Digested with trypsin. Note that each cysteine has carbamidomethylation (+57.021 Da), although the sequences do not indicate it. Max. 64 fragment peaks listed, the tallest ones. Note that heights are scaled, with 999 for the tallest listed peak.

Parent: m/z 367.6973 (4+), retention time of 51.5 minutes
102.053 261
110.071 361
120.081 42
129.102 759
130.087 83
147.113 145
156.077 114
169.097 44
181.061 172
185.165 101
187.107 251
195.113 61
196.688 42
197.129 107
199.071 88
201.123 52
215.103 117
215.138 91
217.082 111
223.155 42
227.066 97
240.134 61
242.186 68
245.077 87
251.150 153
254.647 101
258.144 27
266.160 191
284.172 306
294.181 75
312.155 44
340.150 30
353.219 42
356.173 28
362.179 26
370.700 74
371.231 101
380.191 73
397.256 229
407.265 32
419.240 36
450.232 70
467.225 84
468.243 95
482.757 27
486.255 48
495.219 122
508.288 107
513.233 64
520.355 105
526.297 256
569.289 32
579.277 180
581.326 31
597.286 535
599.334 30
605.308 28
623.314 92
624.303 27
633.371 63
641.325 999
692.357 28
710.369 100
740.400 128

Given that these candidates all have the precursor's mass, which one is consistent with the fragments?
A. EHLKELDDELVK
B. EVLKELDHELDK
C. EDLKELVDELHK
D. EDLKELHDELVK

C, peptide EDLKELVDELHK.

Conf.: 0.99
Fragment ions: 147.11 = y1 +K, 284.17 = y2 +H, 397.26 = y3 +L, 526.30 = y4 +E, 641.33 = y5 +D, 740.40 = y6 +V, 370.70 = y6²⁺, 245.08 = b2 +ED, 486.26 = b4 +LK, 129.10 = y1-H2O, 130.09 = y1-NH3, 266.16 = y2-H2O, 508.29 = y4-H2O, 254.65 = y4-H2O²⁺, 623.31 = y5-H2O, 624.30 = y5-NH3, 482.76 = y8-H2O²⁺, 227.07 = b2-H2O, 340.15 = b3-H2O, 468.24 = b4-H2O, 597.29 = b5-H2O, 710.37 = b6-H2O, 102.05 = a1, 217.08 = a2, 187.11 = internal VD-CO, 215.10 = internal VD, 223.16 = internal LH-CO, 240.13 = internal KE-H2O, 242.19 = internal LK, 251.15 = internal LH, 258.14 = internal KE, 353.22 = internal LKE-H2O, 371.23 = internal LKE, 380.19 = internal ELH, 495.22 = internal DELH, 110.07 = immonium H